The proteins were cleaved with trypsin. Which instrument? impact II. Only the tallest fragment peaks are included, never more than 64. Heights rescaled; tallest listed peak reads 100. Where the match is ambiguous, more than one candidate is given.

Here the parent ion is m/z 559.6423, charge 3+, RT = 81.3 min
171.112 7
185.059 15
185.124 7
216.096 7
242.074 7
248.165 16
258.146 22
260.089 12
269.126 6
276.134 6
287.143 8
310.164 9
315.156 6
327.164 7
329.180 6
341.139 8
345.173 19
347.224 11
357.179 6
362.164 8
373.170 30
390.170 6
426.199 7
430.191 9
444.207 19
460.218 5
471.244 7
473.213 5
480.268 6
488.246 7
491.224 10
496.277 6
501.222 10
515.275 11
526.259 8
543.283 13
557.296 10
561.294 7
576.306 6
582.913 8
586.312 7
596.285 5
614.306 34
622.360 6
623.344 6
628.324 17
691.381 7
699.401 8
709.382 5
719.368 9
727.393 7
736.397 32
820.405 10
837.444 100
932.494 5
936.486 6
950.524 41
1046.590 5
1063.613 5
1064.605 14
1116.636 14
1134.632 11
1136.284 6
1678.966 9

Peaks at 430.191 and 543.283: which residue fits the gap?
A residue mass of 113.084, that of leucine or isoleucine (L/I), matches the observed gap of 113.092.

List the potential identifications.
  AVDSGIALLTNFQVTK: firm

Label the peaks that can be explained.
248.17 y2 | 347.22 y3 | 622.36 y5 | 736.40 y6 | 837.44 y7 | 950.52 y8 | 1063.61 y9 | 1134.63 y10 | 171.11 b2 | 373.17 b4 | 430.19 b5 | 543.28 b6 | 614.31 b7 | 727.39 b8 | 719.37 y6-NH3 | 820.41 y7-NH3 | 1046.59 y9-NH3 | 1116.64 y10-H2O | 709.38 b8-H2O | 258.15 a3 | 345.17 a4 | 699.40 a8 | 216.10 int. TN | 242.07 int. DSG-H2O | 260.09 int. DSG | 276.13 int. FQ | 329.18 int. LTN | 491.22 int. TNFQ

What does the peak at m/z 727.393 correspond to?
m/z 727.393 is identified as b8, representing the first 8 residues (AVDSGIAL), charge 1+.

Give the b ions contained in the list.
b2, b4, b5, b6, b7 and b8.

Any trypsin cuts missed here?
Zero.